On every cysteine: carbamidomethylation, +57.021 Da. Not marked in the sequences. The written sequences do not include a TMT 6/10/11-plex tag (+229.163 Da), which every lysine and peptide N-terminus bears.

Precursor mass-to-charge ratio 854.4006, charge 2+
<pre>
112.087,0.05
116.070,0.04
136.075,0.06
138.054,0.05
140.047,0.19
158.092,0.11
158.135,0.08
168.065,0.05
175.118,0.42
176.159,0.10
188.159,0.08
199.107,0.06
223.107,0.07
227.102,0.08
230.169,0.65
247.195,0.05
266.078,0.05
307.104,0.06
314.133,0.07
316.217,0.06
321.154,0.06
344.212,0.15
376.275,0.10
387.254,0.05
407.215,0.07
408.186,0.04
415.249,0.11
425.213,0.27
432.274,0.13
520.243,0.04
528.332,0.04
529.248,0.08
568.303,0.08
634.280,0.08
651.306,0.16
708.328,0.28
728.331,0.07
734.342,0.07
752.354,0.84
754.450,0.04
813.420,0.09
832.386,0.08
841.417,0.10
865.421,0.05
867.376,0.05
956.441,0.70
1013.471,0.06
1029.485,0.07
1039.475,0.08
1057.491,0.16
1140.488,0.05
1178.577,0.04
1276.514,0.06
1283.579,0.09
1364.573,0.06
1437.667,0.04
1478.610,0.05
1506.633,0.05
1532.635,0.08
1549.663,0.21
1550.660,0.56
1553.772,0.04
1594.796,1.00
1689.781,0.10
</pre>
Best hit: NAH[Oxidation]CIDTPESYR, probability 0.90
Modifications: oxidation on H3; Calculated mass: 1706.7885 Da; Precursor error: -1.1 ppm; Matched intensity: 57%; Cleavages seen: 9 of 11; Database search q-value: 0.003; Protein: Uncharacterized protein (NEMVEDRAFT_v1g238064, A7RGF1); Location: 97-108; Taxon: Nematostella vectensis
Fragment matches: 752.354: y6, 956.441: b6, 230.169: tag ion, 175.118: y1, 425.213: y3, 651.306: y5, 1057.491: b7, 344.212: b1, 415.249: b2, 158.092: y1-NH3, 841.417: b5, 813.420: a5, 1283.579: b9, 568.303: b3, 227.102: internal PE, 1039.475: b7-H2O, 634.280: y5-NH3, 529.248: b7 2+, 728.331: b4, 314.133: internal DTP, 734.342: y6-H2O, 199.107: internal TP, 321.154: y2-NH3, 1276.514: y10-NH3, 136.075: Imm-Y, 316.217: a1, 1364.573: y11, 867.376: y7, 1140.488: y9, 387.254: a2, 112.087: Imm-R-NH3, 520.243: b7-H2O 2+, 408.186: y3-NH3

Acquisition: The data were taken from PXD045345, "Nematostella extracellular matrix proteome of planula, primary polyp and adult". Origin (species): Nematostella vectensis. Recorded for this sample: material: decellularized mesoglea (extracellular matrix). Cleaved with trypsin. Source instrument: Q Exactive.